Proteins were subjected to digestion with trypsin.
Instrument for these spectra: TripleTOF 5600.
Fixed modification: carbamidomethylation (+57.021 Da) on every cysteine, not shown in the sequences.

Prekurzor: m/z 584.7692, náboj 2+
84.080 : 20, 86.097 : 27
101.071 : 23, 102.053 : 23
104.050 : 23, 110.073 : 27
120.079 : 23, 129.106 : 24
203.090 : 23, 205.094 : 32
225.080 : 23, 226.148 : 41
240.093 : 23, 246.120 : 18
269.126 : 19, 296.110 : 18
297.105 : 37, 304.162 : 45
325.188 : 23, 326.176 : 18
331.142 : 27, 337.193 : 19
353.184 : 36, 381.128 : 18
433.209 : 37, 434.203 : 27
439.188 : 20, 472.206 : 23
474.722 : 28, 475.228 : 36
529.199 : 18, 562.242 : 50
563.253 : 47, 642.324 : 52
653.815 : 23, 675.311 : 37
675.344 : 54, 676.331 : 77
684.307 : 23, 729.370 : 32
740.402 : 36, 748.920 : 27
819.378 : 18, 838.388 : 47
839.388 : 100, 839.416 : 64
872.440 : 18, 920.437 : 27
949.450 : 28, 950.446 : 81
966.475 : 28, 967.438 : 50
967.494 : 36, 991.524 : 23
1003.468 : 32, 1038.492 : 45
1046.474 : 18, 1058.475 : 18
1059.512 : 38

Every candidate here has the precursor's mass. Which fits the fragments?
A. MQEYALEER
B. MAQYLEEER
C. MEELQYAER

Answer: B
b and y ion matches: 2 for A, 6 for B and 1 for C.

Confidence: 0.99
Ion assignments: y2 304.162; y3 433.209; y4 562.242; y5 675.344; y6 838.388; b3 331.142; y7-H2O(2+) 474.722; imm. L/I 86.097; imm. Q 101.071; imm. E 102.053; imm. M 104.050